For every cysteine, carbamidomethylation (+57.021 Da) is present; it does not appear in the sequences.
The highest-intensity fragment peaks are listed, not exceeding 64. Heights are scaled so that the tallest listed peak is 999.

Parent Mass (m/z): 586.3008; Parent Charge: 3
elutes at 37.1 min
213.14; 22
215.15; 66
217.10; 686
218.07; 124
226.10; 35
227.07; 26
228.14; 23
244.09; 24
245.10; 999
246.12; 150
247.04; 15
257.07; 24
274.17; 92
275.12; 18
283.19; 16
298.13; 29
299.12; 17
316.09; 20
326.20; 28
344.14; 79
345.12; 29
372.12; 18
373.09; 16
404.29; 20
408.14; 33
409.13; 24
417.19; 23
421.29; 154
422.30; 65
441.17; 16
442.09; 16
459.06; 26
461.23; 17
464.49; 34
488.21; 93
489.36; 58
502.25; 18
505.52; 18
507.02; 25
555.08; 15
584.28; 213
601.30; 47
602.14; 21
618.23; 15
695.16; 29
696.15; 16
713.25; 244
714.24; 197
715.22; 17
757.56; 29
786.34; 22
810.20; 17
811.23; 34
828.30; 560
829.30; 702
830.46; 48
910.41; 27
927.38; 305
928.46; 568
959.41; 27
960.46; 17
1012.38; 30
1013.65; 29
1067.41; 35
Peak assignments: 417.19 = y3+ | 601.30 = y5+ | 786.34 = y7+ | 1012.38 = y9+ | 507.02 = y9++ | 757.56 = y13++ | 244.09 = b2+ | 584.28 = y5-NH3+ | 226.10 = b2-H2O+ | 1067.41 = b9-H2O+ | 245.10 = y4++ or b4++ | 488.21 = y4+ or b4+ | 602.14 = y5+ iso1
Peptide: ENPFKEPENAIAIER
How sure: very high
Mods: none | Error: +0.8 ppm | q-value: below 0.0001 | Taxon: Bacillus subtilis | Measured neutral mass: 1755.881 Da | Order taken from the database: E1-N2, P3-E6, P7-E8, N9-A10, I11-A12, I13-R15

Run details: The sample was prepared from Bacillus subtilis subsp. subtilis NCIB 3610 = ATCC 6051 = DSM 10. The protease used was trypsin. Precursor fragmentation: HCD. Fragment masses are of low resolution, good to about 0.5 m/z.